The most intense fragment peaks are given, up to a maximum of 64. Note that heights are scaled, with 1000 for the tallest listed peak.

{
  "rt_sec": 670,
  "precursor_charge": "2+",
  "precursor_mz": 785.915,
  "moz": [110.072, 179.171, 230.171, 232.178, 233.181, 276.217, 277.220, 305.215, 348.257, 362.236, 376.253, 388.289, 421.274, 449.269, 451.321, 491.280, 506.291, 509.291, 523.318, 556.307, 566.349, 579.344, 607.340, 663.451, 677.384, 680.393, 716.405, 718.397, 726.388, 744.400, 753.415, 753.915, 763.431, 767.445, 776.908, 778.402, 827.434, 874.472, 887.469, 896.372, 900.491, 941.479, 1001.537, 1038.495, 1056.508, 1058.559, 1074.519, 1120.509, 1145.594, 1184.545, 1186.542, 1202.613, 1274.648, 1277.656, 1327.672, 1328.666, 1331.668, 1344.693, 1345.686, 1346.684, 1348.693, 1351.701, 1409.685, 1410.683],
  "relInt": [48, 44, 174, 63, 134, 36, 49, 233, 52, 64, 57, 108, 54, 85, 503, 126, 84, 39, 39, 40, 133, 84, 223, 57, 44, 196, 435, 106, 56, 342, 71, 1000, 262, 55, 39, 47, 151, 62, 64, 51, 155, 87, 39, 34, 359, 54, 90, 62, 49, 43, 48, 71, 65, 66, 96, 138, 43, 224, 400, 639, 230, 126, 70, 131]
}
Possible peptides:
* (tmtpro)-GSGTHM(ox)NDK(tmtpro) [near certain, 99%]
Mods: a TMTpro tag on the N-terminus, oxidation on M6 and a TMTpro tag on K9; Formula: C52[13C]14H109N15[15N]4O22S; Explained intensity: 54%; Bonds covered: 8 of 8; From protein: Basigin (Bsg, P18572); Residues: 371-379; Order not fixed by the main ion series: none
Fragment annotation: 110.072 Imm-H | 305.215 intact tag | 362.236 b1 | 421.274 a2 | 449.269 b2 | 451.321 y1 | 506.291 b3 | 566.349 y2 | 579.344 a4 | 607.340 b4 | 680.393 y3 | 716.405 a5 | 726.388 b5-H2O | 744.400 b5 | 753.915 parent-CH4SO²⁺ | 763.431 y4-CH4SO | 776.908 parent-H2O²⁺ | 827.434 y4 | 900.491 y5-CH4SO | 941.479 b7-CH4SO | 1001.537 y6-CH4SO | 1056.508 b8-CH4SO | 1058.559 y7-CH4SO | 1120.509 b8 | 1145.594 y8-CH4SO

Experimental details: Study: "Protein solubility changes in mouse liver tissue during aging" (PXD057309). Source species: Mus musculus. Sample conditions: run type: fraction series; material: liver; fraction: 31. Proteins were cut into peptides with trypsin. Mass spectrometer Orbitrap Exploris 480, fragmentation HCD.